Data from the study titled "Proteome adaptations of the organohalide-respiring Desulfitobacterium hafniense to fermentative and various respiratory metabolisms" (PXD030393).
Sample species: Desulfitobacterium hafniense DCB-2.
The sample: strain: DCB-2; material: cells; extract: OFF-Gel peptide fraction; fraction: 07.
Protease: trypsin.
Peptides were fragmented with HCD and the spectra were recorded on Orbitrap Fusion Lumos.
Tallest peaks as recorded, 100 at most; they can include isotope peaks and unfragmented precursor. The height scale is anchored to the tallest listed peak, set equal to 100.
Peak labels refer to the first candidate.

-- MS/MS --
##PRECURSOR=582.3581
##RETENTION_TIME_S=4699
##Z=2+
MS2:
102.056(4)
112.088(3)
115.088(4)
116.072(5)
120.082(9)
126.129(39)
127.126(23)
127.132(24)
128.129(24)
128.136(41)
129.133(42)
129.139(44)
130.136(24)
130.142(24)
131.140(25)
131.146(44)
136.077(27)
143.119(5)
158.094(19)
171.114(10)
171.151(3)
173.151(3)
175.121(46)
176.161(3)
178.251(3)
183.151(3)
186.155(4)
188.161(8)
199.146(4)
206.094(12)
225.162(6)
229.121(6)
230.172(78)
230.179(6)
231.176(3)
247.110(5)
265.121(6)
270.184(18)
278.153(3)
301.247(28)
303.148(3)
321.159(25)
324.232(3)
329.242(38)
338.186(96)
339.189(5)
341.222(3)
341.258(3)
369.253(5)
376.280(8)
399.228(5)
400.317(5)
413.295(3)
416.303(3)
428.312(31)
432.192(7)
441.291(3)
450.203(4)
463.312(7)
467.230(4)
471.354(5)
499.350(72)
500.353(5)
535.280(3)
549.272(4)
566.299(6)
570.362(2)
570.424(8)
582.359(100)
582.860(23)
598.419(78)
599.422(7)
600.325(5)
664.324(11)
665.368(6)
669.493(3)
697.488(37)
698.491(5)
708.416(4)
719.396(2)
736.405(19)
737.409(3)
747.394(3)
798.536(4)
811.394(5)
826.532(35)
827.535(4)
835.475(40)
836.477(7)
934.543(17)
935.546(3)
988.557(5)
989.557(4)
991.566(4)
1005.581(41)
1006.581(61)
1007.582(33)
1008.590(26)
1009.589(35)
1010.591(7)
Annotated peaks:
y1 +R: 175.121
y2 +Y: 338.186
y3 +E: 467.230
y4 +V: 566.299
y5 +V: 665.368
y6 +A: 736.405
y7 +V: 835.475
b1 +(tmt)-V: 329.242
b2 +V: 428.312
b3 +A: 499.350
b4 +V: 598.419
b5 +V: 697.488
b6 +E: 826.532
y1-NH3: 158.094
y2-NH3: 321.159
y3-NH3: 450.203
y4-NH3: 549.272
a1: 301.247
a2: 400.317
a3: 471.354
a4: 570.424
a5: 669.493
a6: 798.536
precursor++: 582.359
int VA-CO: 143.119
int VA: 171.114
int VV-CO: 171.151
int VV: 199.146
int VE: 229.121
int VAV: 270.184
int VAVV: 369.253
int AVVE: 399.228
imm E: 102.056
imm R-NH3: 112.088
imm Y: 136.077
whole tag: 230.172
reporter ion: 126.129
reporter ion: 127.126
reporter ion: 127.132
reporter ion: 128.129
reporter ion: 128.136
reporter ion: 129.133
reporter ion: 129.139
reporter ion: 130.136
reporter ion: 130.142
reporter ion: 131.140
reporter ion: 131.146
whole tag M+1: 231.176
y2 M+1: 339.189
b3 M+1: 500.353
precursor++ M+1: 582.860
b4 M+1: 599.422
b5 M+1: 698.491
y6 M+1: 737.409
b6 M+1: 827.535
y7 M+1: 836.477
Sequence: (tmt)-VVAVVEYR (very strong, 99%)
Modifications: a TMT 6/10/11-plex tag on the N-terminus; Theoretical neutral mass: 1162.6913 Da; Error: +8.9 ppm; Backbone bonds with an ion: 7 of 7; Neutral mass: 1162.702 Da